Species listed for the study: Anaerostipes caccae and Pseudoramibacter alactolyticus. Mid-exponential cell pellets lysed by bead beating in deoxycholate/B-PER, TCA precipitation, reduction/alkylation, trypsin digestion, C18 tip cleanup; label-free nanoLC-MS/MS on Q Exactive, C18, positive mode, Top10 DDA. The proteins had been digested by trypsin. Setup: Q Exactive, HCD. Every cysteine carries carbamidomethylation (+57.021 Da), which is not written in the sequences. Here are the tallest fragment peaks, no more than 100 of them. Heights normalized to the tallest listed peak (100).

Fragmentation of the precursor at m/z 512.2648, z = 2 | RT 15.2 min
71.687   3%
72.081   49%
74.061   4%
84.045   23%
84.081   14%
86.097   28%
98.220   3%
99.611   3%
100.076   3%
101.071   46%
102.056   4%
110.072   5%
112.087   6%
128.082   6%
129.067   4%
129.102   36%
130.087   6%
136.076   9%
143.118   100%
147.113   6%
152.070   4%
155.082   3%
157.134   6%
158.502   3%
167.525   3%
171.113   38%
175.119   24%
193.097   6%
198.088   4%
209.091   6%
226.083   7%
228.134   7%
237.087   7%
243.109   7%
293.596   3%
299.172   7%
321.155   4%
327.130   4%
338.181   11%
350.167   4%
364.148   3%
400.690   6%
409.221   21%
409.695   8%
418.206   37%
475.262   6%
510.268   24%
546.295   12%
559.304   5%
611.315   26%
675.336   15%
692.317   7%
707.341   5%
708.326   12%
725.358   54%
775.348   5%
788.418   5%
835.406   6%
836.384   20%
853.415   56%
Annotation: 72.081 is imm(V); 74.061 is imm(T); 84.045 is imm(Q-NH3); 101.071 is imm(Q); 112.087 is imm(R-NH3); 136.076 is imm(Y); 143.118 is a2+; 171.113 is b2+; 175.119 is y1+; 228.134 is int(VQ); 243.109 is int(QN); 299.172 is b3+; 321.155 is y2-NH3+; 338.181 is y2+; 409.221 is y3+; 418.206 is y7-H2O++; 510.268 is y4+; 611.315 is y5+; 707.341 is y6-H2O+; 708.326 is y6-NH3+; 725.358 is y6+; 835.406 is y7-H2O+; 836.384 is y7-NH3+; 853.415 is y7+
Best hit: AVQNTTAYR
Probability: 99%
Explained intensity: 70% | Observed mass: 1022.515 Da